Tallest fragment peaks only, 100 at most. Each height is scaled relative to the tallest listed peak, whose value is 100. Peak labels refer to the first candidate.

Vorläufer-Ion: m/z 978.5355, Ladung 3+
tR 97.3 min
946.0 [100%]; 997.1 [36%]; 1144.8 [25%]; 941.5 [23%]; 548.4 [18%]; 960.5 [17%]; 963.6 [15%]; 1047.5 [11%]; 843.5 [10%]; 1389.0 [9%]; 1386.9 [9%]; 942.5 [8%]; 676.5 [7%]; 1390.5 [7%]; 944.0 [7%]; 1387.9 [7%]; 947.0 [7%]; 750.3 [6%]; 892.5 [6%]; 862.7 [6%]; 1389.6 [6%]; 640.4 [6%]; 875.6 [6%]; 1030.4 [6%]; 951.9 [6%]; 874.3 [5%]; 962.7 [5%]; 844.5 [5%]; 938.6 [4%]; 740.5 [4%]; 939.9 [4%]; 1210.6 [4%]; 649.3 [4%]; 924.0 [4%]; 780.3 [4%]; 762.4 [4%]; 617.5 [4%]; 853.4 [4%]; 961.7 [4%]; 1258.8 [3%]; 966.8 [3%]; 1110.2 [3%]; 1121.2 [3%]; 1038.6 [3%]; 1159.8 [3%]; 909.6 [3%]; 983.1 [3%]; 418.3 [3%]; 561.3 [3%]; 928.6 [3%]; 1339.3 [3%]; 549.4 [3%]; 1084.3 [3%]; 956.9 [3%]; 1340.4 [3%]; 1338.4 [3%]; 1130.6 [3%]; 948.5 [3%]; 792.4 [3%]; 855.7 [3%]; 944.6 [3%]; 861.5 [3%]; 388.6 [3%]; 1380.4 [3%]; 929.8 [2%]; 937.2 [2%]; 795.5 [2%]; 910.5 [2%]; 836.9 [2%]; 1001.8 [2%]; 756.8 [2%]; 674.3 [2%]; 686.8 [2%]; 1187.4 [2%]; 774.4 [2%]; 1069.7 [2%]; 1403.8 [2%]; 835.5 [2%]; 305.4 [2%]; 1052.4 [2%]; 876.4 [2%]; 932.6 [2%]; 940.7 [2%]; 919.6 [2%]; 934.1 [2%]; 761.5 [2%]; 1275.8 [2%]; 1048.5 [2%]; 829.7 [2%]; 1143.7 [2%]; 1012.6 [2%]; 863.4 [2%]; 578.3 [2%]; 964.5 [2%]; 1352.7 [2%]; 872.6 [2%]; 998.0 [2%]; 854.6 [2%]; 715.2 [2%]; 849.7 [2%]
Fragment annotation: [(548.4, "y2"), (941.5, "y5"), (1130.6, "y14++"), (561.3, "b2"), (674.3, "b3"), (761.5, "b4"), (892.5, "b5"), (963.6, "b6"), (1159.8, "b8"), (997.1, "b12++"), (617.5, "y3-H3PO4"), (843.5, "y5-H3PO4"), (1275.8, "y6-H3PO4"), (1144.8, "b15-H3PO4++"), (946.0, "prec-H3PO4+++"), (549.4, "y2 iso1"), (942.5, "y5 iso1"), (964.5, "b6 iso1")]
Best hit: [TMTpro]-QQISMAPVSQWK[TMTpro]PES[Phospho]PK[TMTpro] (prob. 0.99)
Modifications: a TMTpro tag on the N-terminus, a TMTpro tag on K12, phosphorylation on S15 and a TMTpro tag on K17
Formula: C110[13C]21H213N26[15N]6O38PS
Error: +4.9 ppm
Bond coverage: 8 of 16
Observed mass: 2932.585 Da
Order not shown by the fragments: Q1-Q2, P7-V8, S9-K12, P13-S15, P16-K17

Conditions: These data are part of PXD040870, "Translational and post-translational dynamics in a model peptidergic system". Sampled organism(s): Rattus norvegicus. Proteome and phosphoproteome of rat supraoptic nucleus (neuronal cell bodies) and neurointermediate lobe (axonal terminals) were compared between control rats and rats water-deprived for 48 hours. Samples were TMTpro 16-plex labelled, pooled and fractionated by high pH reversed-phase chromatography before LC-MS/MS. Experimental condition: strain: Sprague Dawley; material: supraoptic nucleus (neuronal cell bodies); group: treatments mixed within TMT plex: control and 48 h water deprivation; fraction: 13. Proteins were proteolysed with trypsin. The measurements used Orbitrap Fusion Lumos as the mass spectrometer and CID for fragmentation. Fragment tolerance: 0.5 m/z.